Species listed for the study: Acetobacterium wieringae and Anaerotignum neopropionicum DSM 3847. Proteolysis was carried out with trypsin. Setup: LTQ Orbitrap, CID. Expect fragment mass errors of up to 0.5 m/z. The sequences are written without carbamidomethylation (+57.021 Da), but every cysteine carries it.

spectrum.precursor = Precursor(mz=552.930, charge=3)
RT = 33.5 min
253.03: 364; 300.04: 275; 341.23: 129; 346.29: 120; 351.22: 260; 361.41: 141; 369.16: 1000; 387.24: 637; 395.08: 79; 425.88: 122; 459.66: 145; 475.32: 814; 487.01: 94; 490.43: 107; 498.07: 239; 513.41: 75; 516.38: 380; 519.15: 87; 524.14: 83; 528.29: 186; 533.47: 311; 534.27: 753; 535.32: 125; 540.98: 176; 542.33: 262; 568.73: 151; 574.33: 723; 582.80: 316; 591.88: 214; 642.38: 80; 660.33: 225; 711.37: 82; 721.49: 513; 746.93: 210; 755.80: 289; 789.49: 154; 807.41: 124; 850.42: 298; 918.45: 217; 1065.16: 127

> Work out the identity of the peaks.
y3: 346.29
y6^2: 361.41
b7-18^2: 395.08
y7^2: 425.88
y4: 475.32
y8^2: 490.43
b5-18: 513.41
b9-18^2: 533.47
b9^2: 542.33
y5: 574.33
b10-18^2: 582.80
b10^2: 591.88
b6-18: 660.33
b12-18^2: 711.37
y6: 721.49
b13-18^2: 746.93
b7: 807.41
y7: 850.42
b8-18: 918.45

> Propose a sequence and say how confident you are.
EKDASFEEFVEQAK [99%]

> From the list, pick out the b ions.
b7, b9 and b10.

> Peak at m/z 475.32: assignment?
Peak m/z 475.32 -> y4: the last 4 residues (EQAK), charge 1+.

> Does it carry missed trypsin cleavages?
1 left uncut: after K2.